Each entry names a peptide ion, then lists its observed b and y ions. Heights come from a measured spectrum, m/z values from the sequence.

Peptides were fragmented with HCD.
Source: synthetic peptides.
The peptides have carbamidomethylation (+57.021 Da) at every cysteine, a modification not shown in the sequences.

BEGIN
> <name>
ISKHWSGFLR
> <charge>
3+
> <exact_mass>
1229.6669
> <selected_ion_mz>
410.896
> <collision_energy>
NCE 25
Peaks
> 175.119(5) (y1)
> 201.123(6) (b2)
> 288.203(2) (y2)
> 326.682(2) (b5 2+)
> 370.198(3) (b6 2+)
> 383.206(2) (y6 2+)
> 435.271(3) (y3)
> 451.735(52) (y7 2+)
> 466.277(3) (b4)
> 492.293(18) (y4)
> 515.783(13) (y8 2+)
> 559.299(100) (y9 2+)
> 579.325(26) (y5)
> 765.404(22) (y6)
> 902.463(10) (y7)
END

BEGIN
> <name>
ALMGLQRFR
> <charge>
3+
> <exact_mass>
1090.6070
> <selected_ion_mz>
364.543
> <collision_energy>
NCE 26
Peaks
> 175.119(3) (y1)
> 185.128(5) (b2)
> 322.187(1) (y2)
> 360.219(1) (y5 2+)
> 388.730(21) (y6 2+)
> 454.250(100) (y7 2+)
> 510.792(15) (y8 2+)
END

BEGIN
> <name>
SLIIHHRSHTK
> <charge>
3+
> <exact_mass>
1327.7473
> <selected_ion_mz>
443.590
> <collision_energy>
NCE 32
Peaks
> 147.113(24) (y1)
> 201.123(42) (b2)
> 248.160(15) (y2)
> 314.207(4) (b3)
> 383.209(14) (y6 2+)
> 451.739(95) (y7 2+)
> 472.251(10) (y4)
> 508.281(70) (y8 2+)
> 564.823(100) (y9 2+)
> 621.365(4) (y10 2+)
> 628.353(13) (y5)
> 765.411(45) (y6)
> 902.470(21) (y7)
END

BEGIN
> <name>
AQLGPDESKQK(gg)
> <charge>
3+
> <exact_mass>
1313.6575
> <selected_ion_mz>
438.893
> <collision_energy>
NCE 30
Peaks
> 200.103(89) (b2)
> 261.156(15) (y1)
> 302.674(1) (y4 2+)
> 313.187(7) (b3)
> 370.208(3) (b4)
> 389.214(8) (y2)
> 473.235(100) (y7 2+)
> 501.746(39) (y8 2+)
> 517.309(10) (y3)
> 558.288(10) (y9 2+)
> 582.288(2) (b6)
> 604.341(25) (y4)
> 733.384(17) (y5)
> 848.411(25) (y6)
> 945.464(9) (y7)
> 1002.485(10) (y8)
END

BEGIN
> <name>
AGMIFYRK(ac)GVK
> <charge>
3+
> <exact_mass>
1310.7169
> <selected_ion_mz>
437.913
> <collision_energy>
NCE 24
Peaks
> 129.066(6) (b2)
> 147.113(4) (y1)
> 260.106(3) (b3)
> 396.740(4) (y6 2+)
> 470.274(32) (y7 2+)
> 526.816(47) (y8 2+)
> 592.336(43) (y9 2+)
> 620.847(100) (y10 2+)
> 792.473(3) (y6)
> 939.541(5) (y7)
END

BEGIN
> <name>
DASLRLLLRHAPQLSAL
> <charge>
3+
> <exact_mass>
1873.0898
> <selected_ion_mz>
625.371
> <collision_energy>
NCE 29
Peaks
> 132.102(41) (y1)
> 187.071(1) (b2)
> 203.139(38) (y2)
> 290.171(9) (y3)
> 403.255(3) (y4)
> 519.825(4) (b9 2+)
> 588.354(12) (b10 2+)
> 609.870(7) (y11 2+)
> 623.873(51) (b11 2+)
> 628.366(4) (y6)
> 672.399(6) (b12 2+)
> 736.428(100) (b13 2+)
> 792.970(51) (b14 2+)
> 836.486(59) (b15 2+)
> 844.520(1) (y15 2+)
> 872.005(59) (b16 2+)
END

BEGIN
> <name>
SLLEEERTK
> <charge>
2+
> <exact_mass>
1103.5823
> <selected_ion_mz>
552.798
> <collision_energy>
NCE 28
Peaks
> 147.113(4) (y1)
> 201.123(75) (b2)
> 248.160(4) (y2)
> 314.207(18) (b3)
> 331.677(1) (y5 2+)
> 396.198(5) (y6 2+)
> 404.262(8) (y3)
> 443.250(4) (b4)
> 452.740(100) (y7 2+)
> 509.282(14) (y8 2+)
> 533.304(14) (y4)
> 572.293(1) (b5)
> 662.347(22) (y5)
> 791.389(38) (y6)
> 857.436(2) (b7)
> 904.473(37) (y7)
> 958.484(2) (b8)
END

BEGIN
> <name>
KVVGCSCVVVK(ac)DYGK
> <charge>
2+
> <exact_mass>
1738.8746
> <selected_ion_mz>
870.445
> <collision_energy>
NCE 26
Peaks
> 204.134(53) (y2)
> 228.171(14) (b2)
> 327.239(51) (b3)
> 367.198(93) (y3)
> 482.225(71) (y4)
> 652.330(92) (y5)
> 751.398(85) (y6)
> 756.863(89) (y13 2+)
> 806.397(24) (y14 2+)
> 850.467(64) (y7)
> 949.535(23) (y8)
> 989.491(67) (b9)
> 1088.559(71) (b10)
> 1109.566(21) (y9)
> 1196.598(56) (y10)
> 1258.665(49) (b11)
> 1356.629(25) (y11)
> 1373.692(73) (b12)
> 1413.650(100) (y12)
> 1512.719(83) (y13)
END

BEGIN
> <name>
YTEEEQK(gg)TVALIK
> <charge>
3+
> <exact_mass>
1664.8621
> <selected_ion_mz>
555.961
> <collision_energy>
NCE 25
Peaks
> 147.113(22) (y1)
> 187.144(3) (y3 2+)
> 260.197(13) (y2)
> 265.118(40) (b2)
> 373.281(11) (y3)
> 394.161(3) (b3)
> 443.790(18) (y7 2+)
> 444.318(27) (y4)
> 507.819(7) (y8 2+)
> 511.725(4) (b7 2+)
> 523.203(6) (b4)
> 543.386(23) (y5)
> 562.249(2) (b8 2+)
> 572.340(11) (y9 2+)
> 636.862(18) (y10 2+)
> 644.434(50) (y6)
> 652.246(7) (b5)
> 701.383(86) (y11 2+)
> 703.844(4) (b11 2+)
> 751.907(100) (y12 2+)
> 780.305(10) (b6)
> 886.572(13) (y7)
> 1014.631(5) (y8)
> 1143.673(2) (y9)
END

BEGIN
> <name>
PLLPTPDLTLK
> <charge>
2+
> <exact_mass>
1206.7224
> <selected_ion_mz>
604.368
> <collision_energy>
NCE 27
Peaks
> 211.144(73) (b2)
> 324.228(38) (b3)
> 442.758(8) (y8 2+)
> 474.329(3) (y4)
> 499.300(13) (y9 2+)
> 686.408(8) (y6)
> 787.456(4) (y7)
> 884.509(100) (y8)
> 997.593(23) (y9)
> 1110.677(4) (y10)
END

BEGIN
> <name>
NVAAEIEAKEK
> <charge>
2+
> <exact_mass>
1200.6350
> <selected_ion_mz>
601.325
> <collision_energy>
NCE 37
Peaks
> 147.113(6) (y1)
> 214.119(100) (b2)
> 276.155(14) (y2)
> 285.156(41) (b3)
> 356.193(6) (b4)
> 359.211(1) (y6 2+)
> 404.250(30) (y3)
> 423.732(2) (y7 2+)
> 459.251(5) (y8 2+)
> 475.287(39) (y4)
> 485.235(3) (b5)
> 494.769(5) (y9 2+)
> 604.330(23) (y5)
> 717.414(22) (y6)
> 846.457(17) (y7)
> 917.494(27) (y8)
> 988.531(54) (y9)
END

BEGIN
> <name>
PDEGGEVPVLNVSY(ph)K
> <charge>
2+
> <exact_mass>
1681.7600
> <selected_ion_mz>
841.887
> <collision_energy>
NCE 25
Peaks
> 147.113(7) (y1)
> 213.087(6) (b2)
> 342.130(7) (b3)
> 390.142(5) (y2)
> 399.151(5) (b4)
> 456.173(6) (b5)
> 477.174(7) (y3)
> 576.243(5) (y4)
> 585.215(26) (b6)
> 684.284(48) (b7)
> 690.286(14) (y5)
> 803.370(14) (y6)
> 993.489(5) (b10)
> 999.491(100) (y8)
> 1098.559(15) (y9)
END

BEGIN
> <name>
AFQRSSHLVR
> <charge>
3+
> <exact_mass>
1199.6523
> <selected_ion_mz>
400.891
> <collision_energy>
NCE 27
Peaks
> 175.119(12) (y1)
> 219.113(5) (b2)
> 262.669(16) (y4 2+)
> 274.187(16) (y2)
> 306.185(2) (y5 2+)
> 349.701(2) (y6 2+)
> 387.271(43) (y3)
> 407.701(12) (b7 2+)
> 427.751(10) (y7 2+)
> 464.243(2) (b8 2+)
> 491.781(100) (y8 2+)
> 503.272(1) (b4)
> 524.330(10) (y4)
> 565.315(63) (y9 2+)
> 590.305(2) (b5)
> 611.362(3) (y5)
> 677.337(11) (b6)
> 698.394(3) (y6)
> 814.395(4) (b7)
END

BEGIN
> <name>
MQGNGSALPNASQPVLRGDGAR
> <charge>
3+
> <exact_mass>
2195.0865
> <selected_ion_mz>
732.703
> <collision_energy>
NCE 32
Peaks
> 175.119(6) (y1)
> 260.106(14) (b2)
> 303.178(27) (y3)
> 317.128(5) (b3)
> 470.770(3) (y9 2+)
> 475.226(2) (y5)
> 578.315(3) (y11 2+)
> 613.834(3) (y12 2+)
> 670.855(4) (y13 2+)
> 719.381(100) (y14 2+)
> 775.924(21) (y15 2+)
> 811.442(21) (y16 2+)
> 854.958(13) (y17 2+)
> 883.469(22) (y18 2+)
> 940.490(11) (y19 2+)
> 969.001(63) (y20 2+)
> 1033.030(2) (y21 2+)
> 1437.756(1) (y14)
END